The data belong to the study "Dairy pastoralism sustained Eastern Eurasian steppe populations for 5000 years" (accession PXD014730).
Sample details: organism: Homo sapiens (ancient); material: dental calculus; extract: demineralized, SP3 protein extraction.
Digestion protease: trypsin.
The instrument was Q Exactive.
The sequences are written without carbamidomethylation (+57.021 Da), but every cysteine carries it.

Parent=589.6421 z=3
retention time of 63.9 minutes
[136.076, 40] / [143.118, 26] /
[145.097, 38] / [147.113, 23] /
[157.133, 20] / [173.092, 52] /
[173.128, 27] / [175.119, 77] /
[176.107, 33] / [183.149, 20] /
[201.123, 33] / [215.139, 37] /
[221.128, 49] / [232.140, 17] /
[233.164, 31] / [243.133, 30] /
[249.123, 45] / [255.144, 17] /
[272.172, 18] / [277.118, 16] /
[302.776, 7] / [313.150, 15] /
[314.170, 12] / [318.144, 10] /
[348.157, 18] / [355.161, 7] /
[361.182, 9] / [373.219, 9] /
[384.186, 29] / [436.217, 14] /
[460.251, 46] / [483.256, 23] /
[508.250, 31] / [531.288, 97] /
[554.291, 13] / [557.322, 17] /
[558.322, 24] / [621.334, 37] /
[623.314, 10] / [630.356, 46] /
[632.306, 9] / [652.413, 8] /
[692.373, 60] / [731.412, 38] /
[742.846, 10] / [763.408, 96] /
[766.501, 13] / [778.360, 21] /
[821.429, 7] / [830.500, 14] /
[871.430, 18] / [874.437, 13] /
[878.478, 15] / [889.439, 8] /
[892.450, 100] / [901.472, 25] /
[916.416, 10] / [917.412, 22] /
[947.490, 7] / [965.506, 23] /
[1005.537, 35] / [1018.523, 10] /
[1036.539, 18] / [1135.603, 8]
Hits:
  FTPSGAAVASFTVASTPR | high
Modified residues: none
Molecular formula: C79H123N21O25
Precursor error: +2.6 ppm
Explained intensity: 34%
Bonds covered: 11 of 17
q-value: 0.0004
Order taken from the database: F1-T2, P3-A7, F11-T12
Fragment ions:
- y(1), 175.119
- a(2), 221.128
- b(2), 249.123
- y(2)-NH3, 255.144
- y(2), 272.172
- internal PSGA, 313.150
- y(3), 373.219
- internal PSGAA, 384.186
- y(4), 460.251
- y(9) 2+, 483.256
- y(5), 531.288
- y(6), 630.356
- b(7), 632.306
- b(10)-H2O, 871.430
- y(8), 878.478
- b(10), 889.439
- y(9)-H2O, 947.490
- y(9), 965.506
- y(10)-H2O, 1018.523
- y(10), 1036.539
- y(11), 1135.603